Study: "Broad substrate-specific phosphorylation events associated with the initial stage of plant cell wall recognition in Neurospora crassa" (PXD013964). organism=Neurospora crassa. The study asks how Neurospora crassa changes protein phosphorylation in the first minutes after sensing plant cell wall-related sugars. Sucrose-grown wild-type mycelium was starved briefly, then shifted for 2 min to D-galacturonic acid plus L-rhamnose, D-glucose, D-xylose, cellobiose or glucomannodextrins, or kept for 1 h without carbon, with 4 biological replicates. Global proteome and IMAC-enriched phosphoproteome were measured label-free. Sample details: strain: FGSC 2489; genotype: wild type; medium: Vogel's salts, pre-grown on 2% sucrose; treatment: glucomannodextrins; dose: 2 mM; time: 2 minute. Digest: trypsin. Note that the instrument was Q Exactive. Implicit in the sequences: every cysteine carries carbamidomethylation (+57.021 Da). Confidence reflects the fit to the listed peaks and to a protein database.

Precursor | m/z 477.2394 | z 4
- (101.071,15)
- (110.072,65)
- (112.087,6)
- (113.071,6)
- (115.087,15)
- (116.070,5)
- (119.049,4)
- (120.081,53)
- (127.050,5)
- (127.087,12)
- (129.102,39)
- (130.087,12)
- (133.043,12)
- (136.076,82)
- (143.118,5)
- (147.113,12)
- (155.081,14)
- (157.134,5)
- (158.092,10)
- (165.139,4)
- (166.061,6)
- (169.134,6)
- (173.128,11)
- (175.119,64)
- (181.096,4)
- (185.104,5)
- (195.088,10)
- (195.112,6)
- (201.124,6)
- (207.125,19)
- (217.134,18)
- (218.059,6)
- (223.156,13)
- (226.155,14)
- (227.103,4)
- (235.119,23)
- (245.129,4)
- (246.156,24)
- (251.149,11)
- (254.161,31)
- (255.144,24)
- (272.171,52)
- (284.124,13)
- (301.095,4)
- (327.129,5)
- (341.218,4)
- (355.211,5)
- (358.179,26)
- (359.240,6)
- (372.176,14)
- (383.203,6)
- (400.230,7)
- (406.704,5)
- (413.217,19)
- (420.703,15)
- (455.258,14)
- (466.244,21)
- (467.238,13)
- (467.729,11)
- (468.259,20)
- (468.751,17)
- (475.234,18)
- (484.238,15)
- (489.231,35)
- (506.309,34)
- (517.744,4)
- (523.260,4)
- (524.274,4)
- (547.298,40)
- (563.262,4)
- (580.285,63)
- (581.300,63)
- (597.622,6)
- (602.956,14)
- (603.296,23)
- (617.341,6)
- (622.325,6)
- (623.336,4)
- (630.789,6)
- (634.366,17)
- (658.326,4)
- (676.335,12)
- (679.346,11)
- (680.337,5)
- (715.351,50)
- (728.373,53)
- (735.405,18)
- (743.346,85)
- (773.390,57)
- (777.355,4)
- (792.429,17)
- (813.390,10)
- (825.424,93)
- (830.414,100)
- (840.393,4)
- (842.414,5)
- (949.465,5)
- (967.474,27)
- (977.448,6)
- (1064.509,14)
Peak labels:
imm Q 101.07
imm H 110.07
imm R-NH3 112.09
imm F 120.08
imm Y 136.08
y1-NH3 158.09
a2 169.13
y1 175.12
b4-NH3(2+) 217.13
y2-H2O 254.16
y2-NH3 255.14
y2 272.17
int(GPE) 284.12
int(PDN) 327.13
y3-NH3 383.20
y3 400.23
y7-H2O(2+) 406.70
y8-H2O(2+) 475.23
y8(2+) 484.24
y4 547.30
int(PRPDN) 580.29
y15(3+) 602.96
y15(3+) isotope 603.30
y5-H2O 658.33
y5 676.34
b6 679.35
b12(2+) 680.34
int(PRPDNY) 743.35
y6 773.39
y13(2+) 777.36
y7-NH3 813.39
y7 830.41
b7 842.41
y8-H2O 949.47
y8 967.47
y9 1064.51
Call: VPRPDNYPHGPEFQPR [firm]
Modifications: none; Error: +0.2 ppm; Explained intensity: 51%; Source protein: Questionable protein (NCU01436, V5IPG4); Precursor neutral mass: 1904.928 Da